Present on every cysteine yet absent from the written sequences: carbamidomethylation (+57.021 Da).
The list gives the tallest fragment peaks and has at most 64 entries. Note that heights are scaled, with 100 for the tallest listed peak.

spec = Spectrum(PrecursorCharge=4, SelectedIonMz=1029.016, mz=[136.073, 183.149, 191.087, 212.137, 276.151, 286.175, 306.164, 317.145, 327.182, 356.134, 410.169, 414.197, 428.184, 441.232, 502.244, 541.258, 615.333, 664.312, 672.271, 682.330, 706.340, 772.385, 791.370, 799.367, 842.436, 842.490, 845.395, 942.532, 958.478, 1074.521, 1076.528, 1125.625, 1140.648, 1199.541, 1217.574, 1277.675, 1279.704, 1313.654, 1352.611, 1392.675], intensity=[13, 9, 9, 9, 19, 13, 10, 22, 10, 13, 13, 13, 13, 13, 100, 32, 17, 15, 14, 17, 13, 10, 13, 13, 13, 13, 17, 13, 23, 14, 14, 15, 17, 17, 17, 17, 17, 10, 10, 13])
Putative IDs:
#1 AHWSTVYLDGSLPDSQIYYLVDASYQQAVNLLPEEK (60%)
Assignments: 276.151 [y(2)], 502.244 [y(4)], 615.333 [y(5)], 1140.648 [y(10)], 682.330 [b(6)], 845.395 [b(7)], 958.478 [b(8)], 1217.574 [b(11)], 664.312 [b(6)-H2O], 414.197 [b(7)-H2O++], 1199.541 [b(11)-H2O], 541.258 [int. PDSQI], 136.073 [Imm-Y]

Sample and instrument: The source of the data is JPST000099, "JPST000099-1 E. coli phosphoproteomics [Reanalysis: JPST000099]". This sample is of Escherichia coli origin. Recorded for this sample: extract: phosphopeptide enrichment. The peptides result from digestion with trypsin. The instrument in this experiment was TripleTOF 5600.